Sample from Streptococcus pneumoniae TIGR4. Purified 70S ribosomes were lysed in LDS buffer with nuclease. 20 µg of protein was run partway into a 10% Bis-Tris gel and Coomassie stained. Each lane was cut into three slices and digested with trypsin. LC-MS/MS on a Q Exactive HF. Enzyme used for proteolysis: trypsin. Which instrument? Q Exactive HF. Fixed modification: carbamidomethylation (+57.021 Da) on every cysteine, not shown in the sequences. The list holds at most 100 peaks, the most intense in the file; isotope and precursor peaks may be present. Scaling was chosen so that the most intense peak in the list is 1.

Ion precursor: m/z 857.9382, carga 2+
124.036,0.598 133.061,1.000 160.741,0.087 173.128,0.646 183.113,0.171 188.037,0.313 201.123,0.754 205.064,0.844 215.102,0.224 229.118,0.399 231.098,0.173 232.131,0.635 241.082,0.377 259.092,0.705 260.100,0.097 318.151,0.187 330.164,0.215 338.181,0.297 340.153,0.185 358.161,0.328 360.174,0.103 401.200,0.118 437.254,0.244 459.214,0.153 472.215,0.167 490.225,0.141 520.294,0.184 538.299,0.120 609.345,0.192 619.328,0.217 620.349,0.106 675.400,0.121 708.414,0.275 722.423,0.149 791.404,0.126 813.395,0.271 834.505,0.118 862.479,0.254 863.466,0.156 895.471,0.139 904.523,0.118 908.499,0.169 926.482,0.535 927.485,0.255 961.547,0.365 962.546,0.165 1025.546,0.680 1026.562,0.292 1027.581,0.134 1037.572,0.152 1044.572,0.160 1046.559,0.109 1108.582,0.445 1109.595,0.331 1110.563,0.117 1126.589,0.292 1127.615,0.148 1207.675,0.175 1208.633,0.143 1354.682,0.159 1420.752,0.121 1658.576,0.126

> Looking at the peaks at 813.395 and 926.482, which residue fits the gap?
That is a gap of 113.087, so it matches leucine or isoleucine (L/I) (residue mass 113.084).

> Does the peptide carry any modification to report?
Yes. Modification entry: oxidation on M2.

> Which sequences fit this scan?
GM(ox)ITAVSHLVTVEEVN
Assignment confidence: 0.98
Could also be: -

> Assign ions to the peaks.
y1 133.061
b2 205.064
y2-NH3 215.102
y2 232.131
b3 318.151
internal-TVE 330.164
internal-SHL 338.181
internal-VEE-H2O 340.153
internal-VEE 358.161
internal-VSHL 437.254
b5-H2O 472.215
b5 490.225
b8 813.395
b9-CH4SO 862.479
b9 926.482
b9 M+1 927.485
b10-CH4SO 961.547
b10-CH4SO M+1 962.546
b10 1025.546
b11-H2O 1108.582
b11-H2O M+1 1109.595
b11 1126.589
y11-NH3 1208.633
b13 1354.682

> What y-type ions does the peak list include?
y1 and y2.

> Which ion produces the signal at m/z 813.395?
The annotation at m/z 813.395 is b8, which stands for the first 8 residues (GMITAVSH), charge 1+.

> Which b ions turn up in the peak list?
b2, b3, b5, b8, b9, b10, b11 and b13.